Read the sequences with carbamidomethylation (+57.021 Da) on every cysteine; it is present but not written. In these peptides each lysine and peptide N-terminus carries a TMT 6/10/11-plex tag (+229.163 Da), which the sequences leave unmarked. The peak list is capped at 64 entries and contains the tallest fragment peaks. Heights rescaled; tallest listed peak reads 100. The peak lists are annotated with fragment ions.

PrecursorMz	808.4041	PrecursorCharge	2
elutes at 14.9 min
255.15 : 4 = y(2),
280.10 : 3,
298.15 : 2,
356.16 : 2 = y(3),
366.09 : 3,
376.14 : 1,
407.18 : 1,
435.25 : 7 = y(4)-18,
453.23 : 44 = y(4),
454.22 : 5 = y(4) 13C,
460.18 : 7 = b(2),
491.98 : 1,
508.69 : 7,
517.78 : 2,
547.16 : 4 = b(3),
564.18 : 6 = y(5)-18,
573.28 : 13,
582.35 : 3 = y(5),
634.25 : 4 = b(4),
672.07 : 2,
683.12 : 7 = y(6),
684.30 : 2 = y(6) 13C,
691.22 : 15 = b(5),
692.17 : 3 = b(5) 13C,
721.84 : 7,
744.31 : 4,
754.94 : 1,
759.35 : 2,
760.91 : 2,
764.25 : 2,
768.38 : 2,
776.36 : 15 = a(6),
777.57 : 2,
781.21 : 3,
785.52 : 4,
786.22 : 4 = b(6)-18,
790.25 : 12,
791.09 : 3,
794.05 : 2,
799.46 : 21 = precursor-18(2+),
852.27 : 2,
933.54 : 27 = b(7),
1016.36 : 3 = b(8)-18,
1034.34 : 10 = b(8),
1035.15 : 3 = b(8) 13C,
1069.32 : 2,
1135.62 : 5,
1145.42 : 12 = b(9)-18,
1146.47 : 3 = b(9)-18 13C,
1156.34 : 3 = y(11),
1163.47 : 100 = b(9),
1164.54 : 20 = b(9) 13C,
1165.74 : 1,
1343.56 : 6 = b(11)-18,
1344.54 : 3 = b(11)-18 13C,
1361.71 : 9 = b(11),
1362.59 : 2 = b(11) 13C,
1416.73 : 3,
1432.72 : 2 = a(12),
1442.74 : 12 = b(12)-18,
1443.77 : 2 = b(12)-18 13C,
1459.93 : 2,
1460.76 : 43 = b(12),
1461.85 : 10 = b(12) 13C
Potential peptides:
1) TESSGIETEPTVH [almost certain, 99%]
PTMs: only the fixed ones
Formula: C65[13C]4H111N16[15N]O27
Calculated mass: 1614.7940 Da
Error: -0.2 ppm
Bonds covered: 10 of 12
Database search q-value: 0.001
Protein: Band 4.1-like protein 3 (EPB41L3, Q9Y2J2)
Species: Homo sapiens
Neutral mass: 1614.794 Da

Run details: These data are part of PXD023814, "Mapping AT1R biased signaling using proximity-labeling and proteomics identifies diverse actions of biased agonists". The sample under study is from Homo sapiens. Digestion protease: trypsin. MS/MS fragmentation: CID. MS2 resolution: low (0.5 m/z tolerance).